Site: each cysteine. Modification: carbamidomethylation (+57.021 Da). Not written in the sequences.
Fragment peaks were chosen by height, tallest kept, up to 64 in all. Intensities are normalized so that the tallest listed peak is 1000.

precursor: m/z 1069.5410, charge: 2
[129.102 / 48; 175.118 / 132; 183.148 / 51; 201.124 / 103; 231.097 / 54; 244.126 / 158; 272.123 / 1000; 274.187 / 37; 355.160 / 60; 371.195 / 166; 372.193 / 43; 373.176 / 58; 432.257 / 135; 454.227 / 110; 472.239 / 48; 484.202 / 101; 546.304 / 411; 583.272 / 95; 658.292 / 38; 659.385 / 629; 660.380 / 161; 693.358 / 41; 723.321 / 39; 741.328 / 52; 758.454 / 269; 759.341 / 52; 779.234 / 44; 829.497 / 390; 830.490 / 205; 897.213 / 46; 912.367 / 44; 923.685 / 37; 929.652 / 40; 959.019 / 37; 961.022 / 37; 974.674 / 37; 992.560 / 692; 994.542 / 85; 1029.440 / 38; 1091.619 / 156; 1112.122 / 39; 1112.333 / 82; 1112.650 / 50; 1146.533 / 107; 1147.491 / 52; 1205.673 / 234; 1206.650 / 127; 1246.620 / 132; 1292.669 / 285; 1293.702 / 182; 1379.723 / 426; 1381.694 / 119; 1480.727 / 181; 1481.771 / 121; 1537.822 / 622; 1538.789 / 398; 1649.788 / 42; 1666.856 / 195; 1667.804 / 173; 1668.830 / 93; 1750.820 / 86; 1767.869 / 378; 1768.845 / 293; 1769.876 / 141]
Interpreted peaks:
- y1 +R, 175.118
- y2 +V, 274.187
- y4 +GT, 432.257
- y5 +N, 546.304
- y6 +I, 659.385
- y7 +V, 758.454
- y8 +A, 829.497
- y9 +Y, 992.560
- y10 +V, 1091.619
- y11 +N, 1205.673
- y13 +SS, 1379.723
- y15 +GT, 1537.822
- y16 +E, 1666.856
- y17 +T, 1767.869
- b3 +DGV, 272.123
- b4 +V, 371.195
- b5 +T, 472.239
- b7 +EG, 658.292
- b8 +T, 759.341
- b12, 1146.533
- y16-NH3, 1649.788
- b5-H2O, 454.227
- b6-H2O, 583.272
- b8-H2O, 741.328
- b11-H2O, 1029.440
- a3, 244.126
- internal VT, 201.124
- internal TE, 231.097
Possible peptides:
1. DGVVTEGTSSNVYAVINGTVR - secure, 99%
Mods: none
Elemental formula: C90H148N26O34
Error: +1.1 ppm
Intensity explained: 64%
Bonds covered: 16 of 20
Protein's organism: Bacillus subtilis
Precursor neutral mass: 2137.067 Da

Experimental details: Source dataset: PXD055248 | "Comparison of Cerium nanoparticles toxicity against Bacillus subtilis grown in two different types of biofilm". Taxonomy: Bacillus subtilis. Cell pellets lysed in urea/CTAB buffer, proteins embedded in photopolymerised polyacrylamide plugs, reduced, alkylated, in-gel trypsin digestion; nanoLC C18 (nanoACQUITY) coupled to Q Exactive Plus, positive mode, top-10 data-dependent HCD. Conditions of this sample: strain: NCIB3610. Digest: trypsin.